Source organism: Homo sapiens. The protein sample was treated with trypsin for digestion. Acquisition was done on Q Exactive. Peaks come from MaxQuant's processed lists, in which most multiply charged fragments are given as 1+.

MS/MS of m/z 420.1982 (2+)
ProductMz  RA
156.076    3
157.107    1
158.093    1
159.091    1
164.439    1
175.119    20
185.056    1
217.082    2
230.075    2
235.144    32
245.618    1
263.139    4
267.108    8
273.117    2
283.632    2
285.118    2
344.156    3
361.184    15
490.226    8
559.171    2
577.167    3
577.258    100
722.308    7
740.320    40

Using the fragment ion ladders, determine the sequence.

The precursor has m/z 420.1982 and charge 2+, which gives a neutral mass of 838.382 Da.

y ladder as read from the C-terminus, with water plus a proton (19.018) as the base:
y1 175.119: +156.101 = R
y? 361.184: +186.065 = possibly W, or A + D, or E + G
y? 490.226: +129.042 = E
y? 577.258: +87.032 = S
y? 740.320: +163.062 = Y
From the final y ion to the whole peptide (MH+): 99.07 = V

What the steps support is VYSE[gap 186.065]R; they leave the rest open.

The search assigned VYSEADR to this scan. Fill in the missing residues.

AD accounts for the 186.065 gap (calc. 186.064).
The peptide's calculated mass is 838.382 Da.

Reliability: almost certain
What each peak is: 175.119 (y1), 361.184 (y3), 490.226 (y4), 245.618 (y4 2+), 577.258 (y5), 740.320 (y6), 263.139 (b2), 157.107 (y1-H2O), 158.093 (y1-NH3), 273.117 (y2-NH3), 344.156 (y3-NH3), 722.308 (y6-H2O), 235.144 (a2), 217.082 (internal SE)